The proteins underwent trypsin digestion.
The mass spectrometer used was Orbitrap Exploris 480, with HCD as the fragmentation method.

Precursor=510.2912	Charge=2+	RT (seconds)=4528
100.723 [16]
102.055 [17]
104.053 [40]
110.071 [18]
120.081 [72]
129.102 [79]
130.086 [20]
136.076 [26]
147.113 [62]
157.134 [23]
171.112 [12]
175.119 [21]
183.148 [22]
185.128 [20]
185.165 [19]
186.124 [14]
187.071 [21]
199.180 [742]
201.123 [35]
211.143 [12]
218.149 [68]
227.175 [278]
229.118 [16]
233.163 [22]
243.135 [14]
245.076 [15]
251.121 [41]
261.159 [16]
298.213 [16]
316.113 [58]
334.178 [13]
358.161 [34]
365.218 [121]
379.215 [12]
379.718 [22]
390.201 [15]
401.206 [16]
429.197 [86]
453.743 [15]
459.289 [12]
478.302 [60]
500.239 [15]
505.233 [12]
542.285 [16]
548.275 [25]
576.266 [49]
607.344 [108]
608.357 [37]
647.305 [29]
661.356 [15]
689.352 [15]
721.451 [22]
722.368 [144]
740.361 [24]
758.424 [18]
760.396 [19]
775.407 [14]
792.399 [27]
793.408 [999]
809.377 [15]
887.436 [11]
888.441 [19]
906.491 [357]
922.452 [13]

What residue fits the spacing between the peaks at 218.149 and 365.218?
The peaks are 147.069 apart, matching phenylalanine (F) with residue mass 147.068.

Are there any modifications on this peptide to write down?
Negative.

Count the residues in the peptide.
Residue count: 9.

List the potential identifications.
1) ILADELFAK: very strong, 99%

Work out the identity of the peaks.
147.113 [y1]; 218.149 [y2]; 365.218 [y3]; 478.302 [y4]; 607.344 [y5]; 722.368 [y6]; 793.408 [y7]; 906.491 [y8]; 227.175 [b2]; 298.213 [b3]; 542.285 [b5]; 129.102 [y1-H2O]; 130.086 [y1-NH3]; 201.123 [y2-NH3]; 199.180 [a2]; 157.134 [LA-CO internal]; 185.128 [LA internal]; 187.071 [AD internal]; 233.163 [LF-CO internal]; 243.135 [EL internal]; 245.076 [DE internal]; 261.159 [LF internal]; 316.113 [ADE internal]; 358.161 [DEL internal]; 390.201 [ELF internal]; 429.197 [LADE internal]; 102.055 [immonium E]; 120.081 [immonium F]

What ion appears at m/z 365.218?
For m/z 365.218, the assignment is y3: the last 3 residues (FAK), charge 1+.

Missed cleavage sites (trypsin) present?
Zero missed sites.